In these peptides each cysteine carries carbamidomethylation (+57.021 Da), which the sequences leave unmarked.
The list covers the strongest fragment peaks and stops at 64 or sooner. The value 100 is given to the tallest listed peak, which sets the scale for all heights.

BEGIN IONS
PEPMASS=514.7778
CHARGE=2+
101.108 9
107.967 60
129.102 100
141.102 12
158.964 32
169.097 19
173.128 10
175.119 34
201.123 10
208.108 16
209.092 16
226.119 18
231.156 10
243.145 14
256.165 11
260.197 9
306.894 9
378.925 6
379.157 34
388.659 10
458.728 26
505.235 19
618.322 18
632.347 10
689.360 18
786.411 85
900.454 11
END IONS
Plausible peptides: {"KNPALGSAN(deam)R": "90%"}
Formula: C42H73N15O15; Theoretical neutral mass: 1027.5411 Da; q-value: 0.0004; Protein match: Lactoperoxidase (Lpo, A0ABK0KX43); Location: 203-212; Measured neutral mass: 1027.541 Da
Assignments: {"101.108": "a1", "175.119": "y1", "226.119": "b2-NH3", "243.145": "b2", "505.235": "y5", "618.322": "y6", "689.360": "y7", "786.411": "y8", "900.454": "y9"}

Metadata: Species of origin: Rattus norvegicus. Sample details: method: nanoLC-MS/MS, data-dependent acquisition, label-free. Cleaved with trypsin.